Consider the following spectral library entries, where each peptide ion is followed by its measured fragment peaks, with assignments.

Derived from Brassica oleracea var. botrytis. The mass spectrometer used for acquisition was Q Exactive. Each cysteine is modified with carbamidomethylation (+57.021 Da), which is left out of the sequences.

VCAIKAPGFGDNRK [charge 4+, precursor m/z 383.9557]
peak 109.899 69;
peak 117.102 238;
peak 120.081 999 = Imm-F;
peak 129.102 868 = y1-H2O;
peak 133.043 200 = Imm-C(cam);
peak 141.066 90;
peak 155.082 158 = internal PG;
peak 157.133 222;
peak 169.097 87 = internal AP;
peak 170.857 75;
peak 171.302 73;
peak 175.119 136;
peak 177.102 112;
peak 190.361 64;
peak 200.618 109 = y3-NH3++;
peak 204.080 398 = internal CA-CO;
peak 209.132 167 = y3++;
peak 231.112 288;
peak 232.075 243 = internal CA;
peak 232.111 115 = a2;
peak 239.971 69;
peak 240.134 141;
peak 242.185 86 = internal IK;
peak 249.122 135;
peak 260.105 158 = b2;
peak 274.391 72;
peak 288.203 446;
peak 289.160 201;
peak 295.158 102 = y5++;
peak 297.487 138 = y8+++;
peak 331.143 188 = b3;
peak 338.182 269;
peak 345.159 117 = internal CAI;
peak 365.678 69;
peak 368.689 146 = y6++;
peak 397.200 90 = y7++;
peak 403.228 210;
peak 417.254 466 = y3;
peak 445.727 661 = y8++;
peak 461.209 191;
peak 478.575 75 = y13+++;
peak 481.243 122 = y9++;
peak 490.261 265;
peak 499.745 83;
peak 532.284 105 = y4;
peak 544.288 146;
peak 545.292 208 = y10++;
peak 589.305 611 = y5;
peak 639.288 198;
peak 736.369 155 = y6;
peak 762.349 132;
peak 793.394 510 = y7;
peak 890.445 315 = y8;
peak 961.476 99 = y9;
peak 1145.846 82
Probability: 0.99